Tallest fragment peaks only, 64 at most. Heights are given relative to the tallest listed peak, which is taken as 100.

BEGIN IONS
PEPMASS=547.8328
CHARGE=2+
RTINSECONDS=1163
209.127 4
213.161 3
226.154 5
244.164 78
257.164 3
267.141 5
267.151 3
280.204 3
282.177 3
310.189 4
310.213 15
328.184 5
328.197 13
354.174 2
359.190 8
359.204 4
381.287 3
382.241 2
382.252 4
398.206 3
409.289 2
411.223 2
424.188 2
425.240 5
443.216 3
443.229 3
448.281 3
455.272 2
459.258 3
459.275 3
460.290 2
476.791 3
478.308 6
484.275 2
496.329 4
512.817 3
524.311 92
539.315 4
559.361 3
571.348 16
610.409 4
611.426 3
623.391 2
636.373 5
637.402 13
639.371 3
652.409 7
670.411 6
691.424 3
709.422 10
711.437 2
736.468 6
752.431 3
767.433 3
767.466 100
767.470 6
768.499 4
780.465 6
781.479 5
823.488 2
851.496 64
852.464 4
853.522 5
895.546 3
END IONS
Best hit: AAGKPVIVDPK [very strong]
Calculated mass: 1093.6495 Da
Backbone bonds with an ion: 8 of 10
From protein: Bifunctional protein HldE (hldE, Q9A2C5)
Protein's organism: Caulobacter vibrioides
Stretches of unproven order: P10-K11
What each peak is:
ion	m/z
y7	767.466
b6	524.311
y2	244.164
b9	851.496
y5	571.348
internal PVI	310.213
b7	637.402
b4	328.197
y3	359.190
y6-H2O	652.409
b8	736.468
y6	670.411
y2-H2O	226.154
internal IVD	328.184
internal IVDP	425.240
b4-H2O	310.189
parent-NH3²⁺	539.315
internal VI	213.161
y8	895.546
y8²⁺	448.281
y9²⁺	476.791
internal GKPV	382.241

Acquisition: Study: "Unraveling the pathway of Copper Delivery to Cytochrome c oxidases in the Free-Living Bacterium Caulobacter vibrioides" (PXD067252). Derived from Caulobacter vibrioides NA1000. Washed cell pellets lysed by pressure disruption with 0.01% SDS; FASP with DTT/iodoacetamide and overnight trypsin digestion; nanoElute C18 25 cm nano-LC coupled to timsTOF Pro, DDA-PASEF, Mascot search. Conditions of this sample: strain: NA1000; material: whole cells. The proteins had been digested by trypsin. Spectra were acquired on timsTOF Pro.